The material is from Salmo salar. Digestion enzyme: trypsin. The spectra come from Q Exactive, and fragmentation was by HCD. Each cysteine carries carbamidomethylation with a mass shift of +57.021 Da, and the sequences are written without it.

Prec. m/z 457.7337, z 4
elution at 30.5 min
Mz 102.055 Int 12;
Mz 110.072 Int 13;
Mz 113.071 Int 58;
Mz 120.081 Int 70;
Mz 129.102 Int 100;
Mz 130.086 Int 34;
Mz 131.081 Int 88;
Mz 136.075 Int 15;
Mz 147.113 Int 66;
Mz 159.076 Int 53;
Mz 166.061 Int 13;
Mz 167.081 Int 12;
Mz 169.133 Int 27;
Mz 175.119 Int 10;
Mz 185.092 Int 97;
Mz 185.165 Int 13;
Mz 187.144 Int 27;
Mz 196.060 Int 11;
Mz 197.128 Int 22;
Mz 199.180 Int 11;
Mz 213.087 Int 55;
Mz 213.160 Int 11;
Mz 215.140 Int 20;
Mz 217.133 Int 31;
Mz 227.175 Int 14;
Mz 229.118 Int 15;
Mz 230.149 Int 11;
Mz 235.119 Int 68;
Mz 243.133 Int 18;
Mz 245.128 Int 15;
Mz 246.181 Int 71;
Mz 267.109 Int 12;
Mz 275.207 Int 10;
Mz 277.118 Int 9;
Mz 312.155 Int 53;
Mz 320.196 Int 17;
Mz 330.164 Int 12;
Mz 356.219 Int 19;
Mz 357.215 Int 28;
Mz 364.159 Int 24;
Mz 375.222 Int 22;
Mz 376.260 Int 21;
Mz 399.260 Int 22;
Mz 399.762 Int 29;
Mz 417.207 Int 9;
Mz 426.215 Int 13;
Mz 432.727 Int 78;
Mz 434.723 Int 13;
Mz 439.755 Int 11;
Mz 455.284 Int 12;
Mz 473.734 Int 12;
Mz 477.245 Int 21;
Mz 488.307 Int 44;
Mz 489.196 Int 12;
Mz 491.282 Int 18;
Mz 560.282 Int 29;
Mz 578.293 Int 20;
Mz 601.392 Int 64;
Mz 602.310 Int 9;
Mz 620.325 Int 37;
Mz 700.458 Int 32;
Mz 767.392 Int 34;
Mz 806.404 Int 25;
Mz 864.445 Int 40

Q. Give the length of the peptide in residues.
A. It has 16 residues.

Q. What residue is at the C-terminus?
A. It is lysine (K).

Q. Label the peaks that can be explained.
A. 147.113 y1; 275.207 y2; 491.282 y4; 620.325 y5; 767.392 y6; 864.445 y7; 432.727 y7++; 159.076 b2; 129.102 y1-H2O; 130.086 y1-NH3; 602.310 y5-H2O; 473.734 b9-H2O++; 131.081 a2; 312.155 int(TLD-H2O); 330.164 int(TLD); 364.159 int(PHE); 477.245 int(PHEI); 489.196 int(DPFE); 578.293 int(PHEIT); 102.055 imm(E); 110.072 imm(H); 120.081 imm(F)

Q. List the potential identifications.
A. GTPHEITLDPFEDTKK
Reliability: 99%
Alternative assignments: n/a

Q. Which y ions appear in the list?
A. y1, y2, y4, y5, y6 and y7.